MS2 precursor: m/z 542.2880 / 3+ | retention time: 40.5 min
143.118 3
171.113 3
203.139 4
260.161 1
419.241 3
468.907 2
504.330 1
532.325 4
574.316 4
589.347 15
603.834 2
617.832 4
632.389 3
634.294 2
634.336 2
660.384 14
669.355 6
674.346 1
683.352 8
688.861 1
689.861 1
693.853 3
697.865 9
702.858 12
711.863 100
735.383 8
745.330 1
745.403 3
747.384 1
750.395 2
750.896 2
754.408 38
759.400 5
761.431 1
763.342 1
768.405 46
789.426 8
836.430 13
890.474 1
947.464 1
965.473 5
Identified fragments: y2 at 203.139, y3 at 260.161, y6 at 634.336, y7 at 735.383, y8 at 836.430, y9 at 965.473, b3 at 419.241, b4 at 532.325, b5 at 589.347, b6 at 660.384, b7 at 789.426, b8 at 890.474, b10^2 at 574.316, b11^2 at 617.832, b12^2 at 683.352, b13^2 at 711.863, b14^2 at 768.405, y9-H2O at 947.464, b12-H2O^2 at 674.346, b13-H2O^2 at 702.858, b14-H2O^2 at 759.400, a4 at 504.330, a6 at 632.389, a7 at 761.431, int LG-CO at 143.118, int LG at 171.113
Best hit: RVYLGAETTRSMGLA - firm
Modifications: none
Precursor error: +1.2 ppm
Bond coverage: 12 of 14
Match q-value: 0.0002
Observed mass: 1623.842 Da

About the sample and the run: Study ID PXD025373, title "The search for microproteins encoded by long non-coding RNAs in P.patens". Origin (species): Physcomitrium patens. The sample: material: gametophore; extract: endogenous peptides. The peptides were analyzed without enzymatic digestion. For these measurements the instrument was Q Exactive HF and fragmentation was done by HCD.